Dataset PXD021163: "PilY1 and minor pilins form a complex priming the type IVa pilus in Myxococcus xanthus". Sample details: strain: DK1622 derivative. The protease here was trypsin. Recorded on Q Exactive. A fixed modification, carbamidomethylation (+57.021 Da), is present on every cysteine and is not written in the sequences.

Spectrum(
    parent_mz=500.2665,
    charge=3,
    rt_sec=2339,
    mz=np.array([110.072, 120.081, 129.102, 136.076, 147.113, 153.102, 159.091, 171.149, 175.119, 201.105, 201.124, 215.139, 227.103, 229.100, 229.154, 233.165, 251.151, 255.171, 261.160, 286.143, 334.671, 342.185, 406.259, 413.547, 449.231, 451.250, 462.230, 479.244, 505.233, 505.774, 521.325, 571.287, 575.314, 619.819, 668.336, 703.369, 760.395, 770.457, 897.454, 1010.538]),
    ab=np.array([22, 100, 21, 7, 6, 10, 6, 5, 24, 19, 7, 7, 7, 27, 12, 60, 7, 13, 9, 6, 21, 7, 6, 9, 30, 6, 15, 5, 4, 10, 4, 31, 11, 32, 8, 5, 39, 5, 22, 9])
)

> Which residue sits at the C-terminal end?
Arginine [R].

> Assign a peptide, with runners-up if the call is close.
FLPMLHGQLGTER (near certain, 99%)

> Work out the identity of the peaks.
175.12 y1+; 462.23 y4+; 575.31 y5+; 703.37 y6+; 760.40 y7+; 897.45 y8+; 449.23 y8++; 1010.54 y9+; 505.77 y9++; 571.29 y10++; 619.82 y11++; 413.55 y11+++; 261.16 b2+; 233.17 a2+; 201.11 int. PM-CO; 229.10 int. PM; 251.15 int. LH; 342.19 int. LPM; 479.24 int. PMLH; 110.07 immonium H; 120.08 immonium F